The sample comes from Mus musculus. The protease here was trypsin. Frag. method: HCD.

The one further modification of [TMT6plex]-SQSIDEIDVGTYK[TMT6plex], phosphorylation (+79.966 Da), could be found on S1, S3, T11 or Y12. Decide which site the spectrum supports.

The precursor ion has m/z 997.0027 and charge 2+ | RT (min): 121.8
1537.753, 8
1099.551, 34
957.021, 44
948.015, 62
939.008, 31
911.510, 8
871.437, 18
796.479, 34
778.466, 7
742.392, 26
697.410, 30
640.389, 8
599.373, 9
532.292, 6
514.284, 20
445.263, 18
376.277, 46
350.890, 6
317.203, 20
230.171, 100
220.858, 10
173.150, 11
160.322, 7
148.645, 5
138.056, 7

Placement on S3 fits b1+ at 317.203 and b2+ at 445.263; placement on S1 does not. y3+ at 640.389, y4+ at 697.410 and y5+ at 796.479 can be explained by S3 but not by T11. Localization to S3 is in line with y3+ at 640.389, y4+ at 697.410 and y5+ at 796.479; localization to Y12 is not. Position of the modification: S3. Written out: [TMT6plex]-SQS[Phospho]IDEIDVGTYK[TMT6plex].

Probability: 99%
Fragment matches: 230.17 [cleaved tag], 317.20 [b1+], 376.28 [y1+], 445.26 [b2+], 514.28 [b3-H3PO4+], 640.39 [y3+], 697.41 [y4+], 742.39 [b5-H3PO4+], 778.47 [y5-H2O+], 796.48 [y5+], 871.44 [b6-H3PO4+], 911.51 [y6+], 948.02 [p-H3PO4++], 1099.55 [b8-H3PO4+]